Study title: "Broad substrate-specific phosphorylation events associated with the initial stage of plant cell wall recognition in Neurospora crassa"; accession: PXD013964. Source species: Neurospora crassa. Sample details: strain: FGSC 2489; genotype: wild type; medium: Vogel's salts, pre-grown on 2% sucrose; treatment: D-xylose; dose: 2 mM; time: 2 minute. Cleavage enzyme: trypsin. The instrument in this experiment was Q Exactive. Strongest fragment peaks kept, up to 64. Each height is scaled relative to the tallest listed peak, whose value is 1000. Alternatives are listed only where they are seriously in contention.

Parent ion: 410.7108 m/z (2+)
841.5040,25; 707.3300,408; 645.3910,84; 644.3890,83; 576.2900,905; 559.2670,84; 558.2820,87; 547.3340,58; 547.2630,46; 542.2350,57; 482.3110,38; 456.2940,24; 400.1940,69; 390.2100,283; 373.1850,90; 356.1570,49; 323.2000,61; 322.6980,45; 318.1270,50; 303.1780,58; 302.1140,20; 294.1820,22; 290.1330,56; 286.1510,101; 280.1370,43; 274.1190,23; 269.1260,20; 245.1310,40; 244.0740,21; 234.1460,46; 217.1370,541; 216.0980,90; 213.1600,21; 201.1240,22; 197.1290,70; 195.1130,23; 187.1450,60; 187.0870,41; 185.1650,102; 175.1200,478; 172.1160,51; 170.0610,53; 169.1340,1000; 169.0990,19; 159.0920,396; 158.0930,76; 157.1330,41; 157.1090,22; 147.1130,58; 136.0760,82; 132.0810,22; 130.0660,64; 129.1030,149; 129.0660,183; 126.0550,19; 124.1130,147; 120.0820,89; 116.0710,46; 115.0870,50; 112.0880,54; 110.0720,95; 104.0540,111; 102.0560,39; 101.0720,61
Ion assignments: 101.07 Q immonium, 112.09 R-NH3 immonium, 157.11 y1-H2O, 158.09 y1-NH3, 175.12 y1, 187.15 a2, 197.13 b2-H2O, 373.19 y3-NH3, 390.21 y3, 542.24 b5-NH3, 559.27 b5
Candidate: TLDTQSR (favoured, 75%)
Neutral mass: 819.407 Da